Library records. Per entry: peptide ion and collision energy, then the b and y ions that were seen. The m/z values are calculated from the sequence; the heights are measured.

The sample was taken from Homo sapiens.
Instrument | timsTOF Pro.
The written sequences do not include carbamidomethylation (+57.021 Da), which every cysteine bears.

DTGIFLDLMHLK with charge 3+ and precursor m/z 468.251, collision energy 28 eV
260.197[6] = y2 | 274.103[35] = b3
387.187[100] = b4 | 397.256[39] = y3
435.249[34] = y7++ | 508.784[24] = y8++
528.296[21] = y4 | 534.256[20] = b5
565.326[13] = y9++ | 593.836[35] = y10++
641.380[25] = y5 | 644.360[5] = y11++
756.407[28] = y6 | 762.367[11] = b7
869.491[37] = y7 | 1016.560[32] = y8

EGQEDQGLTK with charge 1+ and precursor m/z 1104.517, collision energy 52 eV
248.160[93] = y2 | 315.130[72] = b3
418.266[71] = y4 | 444.173[21] = b4
546.325[90] = y5 | 559.199[43] = b5
661.352[36] = y6 | 687.258[100] = b6
744.279[84] = b7 | 790.394[21] = y7
857.364[40] = b8 | 918.453[40] = y8
958.411[19] = b9

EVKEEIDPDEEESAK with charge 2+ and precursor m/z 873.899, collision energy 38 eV
357.213[63] = b3 | 434.225[100] = y4
486.256[58] = b4 | 563.267[24] = y5
615.298[74] = b5 | 692.310[30] = y6
728.383[41] = b6 | 807.337[11] = y7
843.409[26] = b7 | 904.389[74] = y8
1019.416[26] = y9 | 1132.500[29] = y10
1261.543[11] = y11 | 1442.617[36] = b12

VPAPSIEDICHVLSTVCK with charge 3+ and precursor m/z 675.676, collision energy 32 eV
197.128[14] = b2 | 268.166[43] = b3
307.143[44] = y2 | 365.218[8] = b4
406.212[27] = y3 | 452.250[26] = b5
472.255[17] = y8++ | 507.260[26] = y4
552.270[7] = y9++ | 565.334[16] = b6
594.292[27] = y5 | 608.812[33] = y10++
610.292[34] = b11++ | 659.827[29] = b12++
666.326[8] = y11++ | 694.377[7] = b7
707.376[37] = y6 | 716.369[13] = b13++
730.847[29] = y12++ | 787.389[22] = y13++
806.444[20] = y7 | 809.404[21] = b8
810.409[7] = b15++ | 830.905[33] = y14++
859.943[18] = b16++ | 879.432[47] = y15++
914.950[100] = y16++ | 922.488[11] = b9
943.503[9] = y8 | 963.477[32] = y17++
1082.519[16] = b10 | 1103.534[17] = y9
1460.687[4] = y12

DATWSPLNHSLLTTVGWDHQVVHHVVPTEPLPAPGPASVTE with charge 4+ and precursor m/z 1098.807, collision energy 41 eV
288.119[44] = b3 | 561.230[100] = b5
603.298[100] = y6 | 660.320[80] = y7
757.373[80] = y8 | 925.463[20] = y10
1109.501[80] = b10 | 1135.599[42] = y12
1264.642[56] = y13

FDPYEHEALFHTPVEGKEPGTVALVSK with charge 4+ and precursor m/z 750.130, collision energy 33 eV
234.145[47] = y2 | 263.103[11] = b2
333.213[82] = y3 | 436.266[69] = y9++
446.297[48] = y4 | 495.204[100] = b8++
517.334[63] = y5 | 593.346[85] = y12++
616.403[29] = y6 | 657.867[60] = y13++
693.809[45] = b11++ | 707.401[82] = y14++
717.451[46] = y7 | 744.333[47] = b12++
755.927[55] = y15++ | 774.472[11] = y8
806.451[45] = y16++ | 871.525[53] = y9
874.981[22] = y17++ | 906.915[48] = b15++
918.363[11] = b7 | 948.515[56] = y18++
999.473[11] = b17++ | 1000.567[30] = y10
1063.995[75] = b18++ | 1102.484[67] = b9
1249.552[53] = b10

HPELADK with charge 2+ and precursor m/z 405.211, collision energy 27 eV
235.119[64] = b2 | 262.140[10] = y2
333.177[33] = y3 | 364.162[72] = b3
446.261[59] = y4 | 477.246[34] = b4
548.283[100] = b5 | 575.304[41] = y5
663.310[40] = b6 | 672.356[84] = y6